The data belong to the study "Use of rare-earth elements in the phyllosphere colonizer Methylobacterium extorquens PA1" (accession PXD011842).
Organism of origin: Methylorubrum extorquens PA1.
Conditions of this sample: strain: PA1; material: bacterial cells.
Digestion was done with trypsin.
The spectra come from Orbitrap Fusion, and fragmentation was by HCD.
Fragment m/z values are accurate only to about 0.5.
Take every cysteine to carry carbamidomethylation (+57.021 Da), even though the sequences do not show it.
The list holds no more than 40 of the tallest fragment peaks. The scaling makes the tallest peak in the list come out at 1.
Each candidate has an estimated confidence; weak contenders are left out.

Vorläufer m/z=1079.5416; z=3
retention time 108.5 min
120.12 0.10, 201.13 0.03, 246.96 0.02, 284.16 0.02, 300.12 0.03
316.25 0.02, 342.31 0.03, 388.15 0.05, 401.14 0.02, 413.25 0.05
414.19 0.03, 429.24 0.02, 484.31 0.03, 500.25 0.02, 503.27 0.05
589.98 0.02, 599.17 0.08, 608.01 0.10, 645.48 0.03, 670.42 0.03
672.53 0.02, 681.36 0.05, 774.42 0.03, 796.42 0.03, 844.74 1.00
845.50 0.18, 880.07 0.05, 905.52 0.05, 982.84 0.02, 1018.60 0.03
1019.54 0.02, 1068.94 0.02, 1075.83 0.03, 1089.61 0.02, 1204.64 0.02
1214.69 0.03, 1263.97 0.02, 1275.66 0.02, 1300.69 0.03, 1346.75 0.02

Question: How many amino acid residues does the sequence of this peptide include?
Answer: 33 residues long.

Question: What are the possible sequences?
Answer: EAVEATGATTSITFVAPPFAADAIMEAADAGLK - 99%

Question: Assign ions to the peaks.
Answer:
  503.27 y5
  645.48 y7
  774.42 y8
  905.52 y9
  1089.61 y11
  1275.66 y13
  1346.75 y14
  844.74 y17(2+)
  880.07 y18(2+)
  201.13 b2
  300.12 b3
  429.24 b4
  500.25 b5
  1214.69 b13-18
  608.01 b13-18(2+)
  120.12 immonium F

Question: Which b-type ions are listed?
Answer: b2, b3, b4 and b5.

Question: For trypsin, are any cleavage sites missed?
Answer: Zero missed sites.

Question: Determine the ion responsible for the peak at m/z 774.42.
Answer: At m/z 774.42: y8, corresponding to the last 8 residues (EAADAGLK), charge 1+.